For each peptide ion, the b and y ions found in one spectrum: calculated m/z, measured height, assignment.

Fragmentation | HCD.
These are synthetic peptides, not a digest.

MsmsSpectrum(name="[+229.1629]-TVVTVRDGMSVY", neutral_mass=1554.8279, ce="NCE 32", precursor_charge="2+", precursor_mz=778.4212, msms=[
    (182.081,160,"y1+"),
    (281.150,120,"y2+"),
    (331.218,569,"b1+"),
    (368.182,30,"y3+"),
    (430.286,470,"b2+"),
    (443.290,170,"b6++"),
    (500.803,739,"b7++"),
    (529.355,370,"b3+"),
    (594.834,170,"b9++"),
    (630.402,330,"b4+"),
    (638.350,819,"b10++"),
    (687.884,999,"b11++"),
    (729.471,340,"b5+"),
    (827.372,100,"y7+"),
    (926.440,130,"y8+"),
    (1000.599,30,"b7+"),
    (1027.488,390,"y9+"),
    (1126.556,619,"y10+"),
    (1188.661,50,"b9+"),
    (1225.625,719,"y11+"),
    (1275.693,90,"b10+"),
    (1374.761,30,"b11+")
])

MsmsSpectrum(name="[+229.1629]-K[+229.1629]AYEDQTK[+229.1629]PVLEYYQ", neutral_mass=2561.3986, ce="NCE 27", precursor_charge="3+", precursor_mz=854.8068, msms=[
    (147.076,634,"y1+"),
    (294.218,19,"b1++"),
    (310.140,730,"y2+"),
    (329.736,19,"b2++"),
    (411.268,58,"b3++"),
    (473.203,115,"y3+"),
    (475.789,115,"b4++"),
    (533.303,596,"b5++"),
    (587.428,19,"b1+"),
    (597.332,96,"b6++"),
    (602.246,38,"y4+"),
    (647.856,96,"b7++"),
    (715.330,58,"y5+"),
    (826.485,999,"b8++"),
    (875.011,38,"b9++"),
    (911.451,192,"y7+"),
    (924.545,307,"b10++"),
    (981.087,288,"b11++"),
    (1045.609,615,"b12++"),
    (1065.598,58,"b5+"),
    (1127.140,615,"b13++"),
    (1208.672,288,"b14++"),
    (1268.709,19,"y8+"),
    (1497.815,38,"y10+")
])

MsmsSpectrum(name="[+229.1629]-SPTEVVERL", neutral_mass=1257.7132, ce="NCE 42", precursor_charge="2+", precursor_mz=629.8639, msms=[
    (132.102,60,"y1+"),
    (288.203,410,"y2+"),
    (317.202,739,"b1+"),
    (414.255,10,"b2+"),
    (417.246,50,"y3+"),
    (471.766,20,"y8++"),
    (515.303,130,"b3+"),
    (516.314,120,"y4+"),
    (564.317,120,"b8++"),
    (615.382,220,"y5+"),
    (644.345,999,"b4+"),
    (743.414,549,"b5+"),
    (744.425,220,"y6+"),
    (842.482,160,"b6+"),
    (845.473,70,"y7+"),
    (942.525,330,"y8+"),
    (971.525,120,"b7+")
])

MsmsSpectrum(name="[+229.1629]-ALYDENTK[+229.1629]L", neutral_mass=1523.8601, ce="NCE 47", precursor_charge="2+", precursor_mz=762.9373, msms=[
    (301.207,999,"b1+"),
    (414.291,420,"b2+"),
    (489.360,110,"y2+"),
    (577.355,90,"b3+"),
    (590.407,70,"y3+"),
    (692.382,350,"b4+"),
    (704.450,50,"y4+"),
    (821.424,80,"b5+"),
    (833.493,30,"y5+"),
    (935.467,60,"b6+"),
    (948.520,20,"y6+"),
    (1036.515,20,"b7+"),
    (1111.583,10,"y7+")
])

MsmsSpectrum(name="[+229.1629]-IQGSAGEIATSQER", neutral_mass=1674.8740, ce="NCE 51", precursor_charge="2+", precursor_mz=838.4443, msms=[
    (175.119,999,"y1+"),
    (304.162,110,"y2+"),
    (343.254,709,"b1+"),
    (432.220,50,"y3+"),
    (471.313,370,"b2+"),
    (519.252,80,"y4+"),
    (528.334,210,"b3+"),
    (615.366,280,"b4+"),
    (620.300,30,"y5+"),
    (686.403,180,"b5+"),
    (691.337,30,"y6+"),
    (743.425,300,"b6+"),
    (804.421,30,"y7+"),
    (872.468,280,"b7+"),
    (985.552,10,"b8+")
])

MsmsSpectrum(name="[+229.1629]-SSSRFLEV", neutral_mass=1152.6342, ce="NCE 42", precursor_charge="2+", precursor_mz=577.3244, msms=[
    (118.086,143,"y1+"),
    (247.129,61,"y2+"),
    (317.202,224,"b1+"),
    (324.187,999,"b4++"),
    (397.722,204,"b5++"),
    (404.234,326,"b2+"),
    (454.264,204,"b6++"),
    (491.266,387,"b3+"),
    (518.785,449,"b7++"),
    (647.367,82,"b4+"),
    (663.382,41,"y5+"),
    (750.414,285,"y6+"),
    (837.446,143,"y7+")
])

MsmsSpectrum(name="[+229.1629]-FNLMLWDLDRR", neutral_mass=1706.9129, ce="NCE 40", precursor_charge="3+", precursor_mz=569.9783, msms=[
    (166.114,999,"y2++"),
    (175.119,509,"y1+"),
    (223.627,30,"y3++"),
    (280.169,430,"y4++"),
    (331.220,200,"y2+"),
    (337.683,40,"y5++"),
    (377.239,140,"b1+"),
    (430.722,60,"y6++"),
    (446.247,20,"y3+"),
    (487.264,30,"y7++"),
    (491.282,549,"b2+"),
    (552.785,20,"y8++"),
    (559.331,40,"y4+"),
    (604.366,539,"b3+"),
    (609.327,20,"y9++"),
    (666.348,30,"y10++"),
    (674.358,30,"y5+"),
    (735.406,290,"b4+"),
    (848.490,90,"b5+"),
    (860.437,20,"y6+"),
    (1149.596,20,"b7+")
])

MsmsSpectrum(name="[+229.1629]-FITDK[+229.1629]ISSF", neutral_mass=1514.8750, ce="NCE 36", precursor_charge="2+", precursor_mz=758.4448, msms=[
    (166.086,20,"y1+"),
    (253.118,20,"y2+"),
    (377.239,659,"b1+"),
    (490.323,370,"b2+"),
    (532.331,500,"b5++"),
    (588.873,350,"b6++"),
    (591.370,130,"b3+"),
    (632.389,330,"b7++"),
    (675.905,190,"b8++"),
    (706.397,999,"b4+"),
    (810.492,689,"y5+"),
    (925.519,190,"y6+"),
    (1026.567,410,"y7+"),
    (1063.655,30,"b5+"),
    (1139.651,340,"y8+")
])

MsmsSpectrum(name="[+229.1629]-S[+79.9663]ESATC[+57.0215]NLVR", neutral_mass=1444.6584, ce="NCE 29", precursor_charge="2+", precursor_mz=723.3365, msms=[
    (175.119,999,"y1+"),
    (274.187,130,"y2+"),
    (387.271,150,"y3+"),
    (397.169,490,"b1+"),
    (501.314,160,"y4+"),
    (526.211,120,"b2+"),
    (661.345,250,"y5+"),
    (684.280,110,"b4+"),
    (762.393,210,"y6+"),
    (785.328,50,"b5+"),
    (833.430,260,"y7+"),
    (920.462,450,"y8+"),
    (1049.504,410,"y9+"),
    (1059.402,160,"b7+"),
    (1271.554,140,"b9+")
])

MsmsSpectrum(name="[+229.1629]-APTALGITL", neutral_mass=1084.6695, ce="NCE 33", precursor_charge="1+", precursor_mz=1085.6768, msms=[
    (233.150,50,"y2+"),
    (301.207,899,"b1+"),
    (398.260,80,"b2+"),
    (499.308,310,"b3+"),
    (516.339,30,"y5+"),
    (570.345,879,"b4+"),
    (683.429,759,"b5+"),
    (740.450,999,"b6+"),
    (785.477,220,"y8+"),
    (853.534,669,"b7+"),
    (954.582,250,"b8+")
])

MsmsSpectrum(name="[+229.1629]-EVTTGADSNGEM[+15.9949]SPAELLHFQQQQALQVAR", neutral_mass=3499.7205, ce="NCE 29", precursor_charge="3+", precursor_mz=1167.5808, msms=[
    (175.119,233,"y1+"),
    (246.156,166,"y2+"),
    (345.224,133,"y3+"),
    (359.213,300,"b1+"),
    (458.281,300,"b2+"),
    (473.283,200,"y4+"),
    (559.329,200,"b3+"),
    (586.367,166,"y5+"),
    (657.404,200,"y6+"),
    (660.377,200,"b4+"),
    (717.398,133,"b5+"),
    (727.387,599,"y12++"),
    (783.929,133,"y13++"),
    (785.463,200,"y7+"),
    (788.435,233,"b6+"),
    (840.471,133,"y14++"),
    (903.462,699,"b7+"),
    (904.992,67,"y15++"),
    (913.521,233,"y8+"),
    (989.037,333,"y17++"),
    (990.494,166,"b8+"),
    (1032.553,100,"y18++"),
    (1041.580,333,"y9+"),
    (1093.018,233,"b19++"),
    (1104.537,300,"b9+"),
    (1106.071,67,"y19++"),
    (1161.558,333,"b10+"),
    (1169.639,666,"y10+"),
    (1199.103,133,"y21++"),
    (1230.581,100,"b21++"),
    (1290.601,366,"b11+"),
    (1294.610,67,"b22++"),
    (1299.640,200,"y23++"),
    (1316.707,999,"y11+"),
    (1358.640,33,"b23++"),
    (1437.636,200,"b12+"),
    (1453.766,766,"y12+"),
    (1514.730,33,"b26++"),
    (1524.669,233,"b13+"),
    (1566.850,233,"y13+"),
    (1578.759,33,"b27++"),
    (1663.812,33,"b29++"),
    (1679.934,133,"y14+"),
    (1808.977,33,"y15+"),
    (1821.801,33,"b16+"),
    (1934.885,33,"b17+"),
    (1977.067,67,"y17+")
])